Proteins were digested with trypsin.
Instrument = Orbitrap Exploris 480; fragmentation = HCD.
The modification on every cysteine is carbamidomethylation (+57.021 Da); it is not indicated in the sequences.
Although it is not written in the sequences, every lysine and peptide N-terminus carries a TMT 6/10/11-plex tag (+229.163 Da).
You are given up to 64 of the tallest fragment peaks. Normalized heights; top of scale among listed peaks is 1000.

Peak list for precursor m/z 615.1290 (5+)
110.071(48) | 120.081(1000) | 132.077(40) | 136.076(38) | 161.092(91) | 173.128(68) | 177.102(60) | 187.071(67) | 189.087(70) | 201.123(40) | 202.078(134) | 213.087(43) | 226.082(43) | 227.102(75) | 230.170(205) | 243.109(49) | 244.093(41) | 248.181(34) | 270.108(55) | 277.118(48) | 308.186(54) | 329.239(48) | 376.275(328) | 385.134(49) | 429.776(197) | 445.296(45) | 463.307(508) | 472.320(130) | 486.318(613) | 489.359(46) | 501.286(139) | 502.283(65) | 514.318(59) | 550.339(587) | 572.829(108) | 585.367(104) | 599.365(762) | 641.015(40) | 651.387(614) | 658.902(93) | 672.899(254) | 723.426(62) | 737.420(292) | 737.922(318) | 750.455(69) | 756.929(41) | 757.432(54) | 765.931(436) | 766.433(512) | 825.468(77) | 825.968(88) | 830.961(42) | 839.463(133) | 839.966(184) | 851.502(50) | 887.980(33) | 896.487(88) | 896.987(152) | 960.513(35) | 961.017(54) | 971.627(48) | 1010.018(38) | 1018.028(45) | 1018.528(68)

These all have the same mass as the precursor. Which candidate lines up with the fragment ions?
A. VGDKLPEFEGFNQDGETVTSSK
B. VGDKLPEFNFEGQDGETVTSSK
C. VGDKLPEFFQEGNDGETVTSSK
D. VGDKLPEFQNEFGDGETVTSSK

Select A (VGDKLPEFEGFNQDGETVTSSK).

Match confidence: high, 99%
Interpreted peaks: 120.081 (F immonium), 161.092 (TS-28 internal), 173.128 (TV-28 internal), 187.071 (EG internal), 189.087 (TS internal), 201.123 (TV internal), 227.102 (PE internal), 230.170 (whole tag), 243.109 (NQ internal), 244.093 (QD internal), 277.118 (EF internal), 329.239 (b1), 376.275 (y1), 429.776 (b4^2), 445.296 (y2-18), 463.307 (y2), 486.318 (b5^2), 501.286 (b3), 550.339 (y3), 599.365 (b7^2), 651.387 (y4), 672.899 (b8^2), 737.420 (b9^2), 737.922 (b9^2 13C), 750.455 (y5), 756.929 (b10-18^2), 757.432 (b10-18^2 13C), 765.931 (b10^2), 766.433 (b10^2 13C), 839.463 (b11^2), 839.966 (b11^2 13C), 851.502 (y6), 887.980 (b12-17^2), 896.487 (b12^2), 896.987 (b12^2 13C), 960.513 (b13^2), 961.017 (b13^2 13C), 971.627 (b5), 1018.028 (b14^2), 1018.528 (b14^2 13C)